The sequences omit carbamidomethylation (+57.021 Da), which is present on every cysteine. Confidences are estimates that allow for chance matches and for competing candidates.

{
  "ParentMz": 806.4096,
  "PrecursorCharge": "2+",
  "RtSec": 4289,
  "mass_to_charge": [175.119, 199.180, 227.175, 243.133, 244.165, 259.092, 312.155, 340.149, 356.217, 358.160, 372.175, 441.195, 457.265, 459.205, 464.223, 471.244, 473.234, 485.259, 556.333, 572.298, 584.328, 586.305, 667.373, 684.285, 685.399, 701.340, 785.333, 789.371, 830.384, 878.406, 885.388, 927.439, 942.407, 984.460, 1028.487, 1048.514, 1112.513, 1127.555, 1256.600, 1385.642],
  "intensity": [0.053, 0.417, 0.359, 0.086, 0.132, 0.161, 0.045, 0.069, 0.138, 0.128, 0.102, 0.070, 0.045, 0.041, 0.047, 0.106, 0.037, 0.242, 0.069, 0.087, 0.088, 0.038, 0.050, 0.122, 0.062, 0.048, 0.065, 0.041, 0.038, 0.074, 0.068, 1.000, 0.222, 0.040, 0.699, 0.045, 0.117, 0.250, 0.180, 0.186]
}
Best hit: LLEEVTPEEAEQPK, tentative; else LIEEVTPEEAEQPK, tentative
The I/L forms fit the peaks equally well.
Precursor neutral mass: 1610.805 Da
Peak labels (top candidate):
244.165,y2
572.298,y5
701.340,y6
830.384,y7
927.439,y8
464.223,y8²⁺
1028.487,y9
1127.555,y10
1256.600,y11
1385.642,y12
227.175,b2
356.217,b3
485.259,b4
584.328,b5
199.180,a2
457.265,a4
556.333,a5
243.133,internal-LE
259.092,internal-EE
340.149,internal-EEV-H2O
358.160,internal-EEV
372.175,internal-LEE
459.205,internal-EEVT
471.244,internal-LEEV
684.285,internal-PEEAEQ

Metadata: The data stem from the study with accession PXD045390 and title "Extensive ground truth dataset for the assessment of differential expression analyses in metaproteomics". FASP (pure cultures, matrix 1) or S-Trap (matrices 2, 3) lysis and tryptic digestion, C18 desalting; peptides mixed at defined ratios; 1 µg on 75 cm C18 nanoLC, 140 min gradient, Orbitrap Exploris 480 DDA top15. Protein digestion was performed with trypsin. Recorded with HCD fragmentation (instrument: Orbitrap Exploris 480).